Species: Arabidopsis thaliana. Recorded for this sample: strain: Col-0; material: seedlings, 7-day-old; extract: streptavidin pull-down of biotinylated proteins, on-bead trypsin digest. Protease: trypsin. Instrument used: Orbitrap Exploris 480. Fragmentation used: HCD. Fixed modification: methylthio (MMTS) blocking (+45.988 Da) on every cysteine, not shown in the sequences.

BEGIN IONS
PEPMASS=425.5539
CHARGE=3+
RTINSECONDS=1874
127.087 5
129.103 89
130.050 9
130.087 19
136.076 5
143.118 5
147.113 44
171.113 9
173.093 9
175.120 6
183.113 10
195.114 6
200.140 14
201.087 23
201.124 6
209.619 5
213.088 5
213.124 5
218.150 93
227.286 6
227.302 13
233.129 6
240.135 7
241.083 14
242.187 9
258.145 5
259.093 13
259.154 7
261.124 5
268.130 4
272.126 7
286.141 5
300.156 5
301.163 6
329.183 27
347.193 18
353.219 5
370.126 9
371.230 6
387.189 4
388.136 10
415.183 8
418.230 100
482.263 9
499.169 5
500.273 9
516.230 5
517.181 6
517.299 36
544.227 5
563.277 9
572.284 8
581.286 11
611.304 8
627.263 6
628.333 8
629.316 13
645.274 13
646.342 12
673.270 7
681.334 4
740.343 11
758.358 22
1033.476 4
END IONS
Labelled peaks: 147.113 y_1; 218.150 y_2; 347.193 y_3; 418.230 y_4; 209.619 y_4^2; 517.299 y_5; 259.154 y_5^2; 646.342 y_6; 1033.476 y_9; 581.286 y_10^2; 242.187 b_2; 371.230 b_3; 500.273 b_4; 629.316 b_5; 758.358 b_6; 129.103 y_1-18; 130.087 y_1-17; 200.140 y_2-18; 201.124 y_2-17; 329.183 y_3-18; 628.333 y_6-18; 572.284 y_10-18^2; 353.219 b_3-18; 482.263 b_4-18; 611.304 b_5-18; 740.343 b_6-18; 143.118 int. VA-28; 171.113 int. VA; 173.093 int. AE-28; 201.087 int. AE; 240.135 int. KE-18; 241.083 int. EE-18; 258.145 int. KE; 259.093 int. EE; 272.126 int. AEA; 300.156 int. EVA; 370.126 int. EEE-18; 387.189 int. KEE; 388.136 int. EEE; 516.230 int. KEEE; 517.181 int. EEEE
Likeliest peptide: LKEEEEVAEAK
Match probability: 99%
Formula: C54H91N13O22
Calculated mass: 1273.6402 Da
Bonds covered: 10 of 10
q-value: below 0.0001
Stretches of unproven order: none